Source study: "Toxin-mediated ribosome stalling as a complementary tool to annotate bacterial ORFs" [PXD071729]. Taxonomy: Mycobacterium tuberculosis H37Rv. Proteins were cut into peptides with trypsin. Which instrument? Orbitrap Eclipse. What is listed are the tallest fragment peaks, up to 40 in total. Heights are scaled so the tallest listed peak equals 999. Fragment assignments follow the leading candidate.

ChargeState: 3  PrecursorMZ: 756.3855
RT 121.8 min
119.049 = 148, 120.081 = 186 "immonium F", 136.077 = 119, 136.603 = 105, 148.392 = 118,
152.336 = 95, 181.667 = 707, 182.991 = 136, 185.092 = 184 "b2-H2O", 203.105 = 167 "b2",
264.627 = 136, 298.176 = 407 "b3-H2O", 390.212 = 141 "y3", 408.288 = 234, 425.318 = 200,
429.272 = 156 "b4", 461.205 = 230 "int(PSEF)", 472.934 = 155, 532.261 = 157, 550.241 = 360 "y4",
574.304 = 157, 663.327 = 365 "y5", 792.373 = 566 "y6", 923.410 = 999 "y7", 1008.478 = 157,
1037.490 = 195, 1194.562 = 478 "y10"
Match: TTIIAPSEFIGTIMELC[Carbamidomethyl]QSR (90%)
Chemical formula: C98H163N25O32S2
Calculated monoisotopic mass: 2266.1337 Da
Precursor mass error: +0.4 ppm
Backbone bonds with an ion: 8 of 19
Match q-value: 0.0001
Taxon: Mycobacterium tuberculosis
Precursor neutral mass: 2266.135 Da
Stretches of unproven order: A5-I10, G11-I13, Q18-R20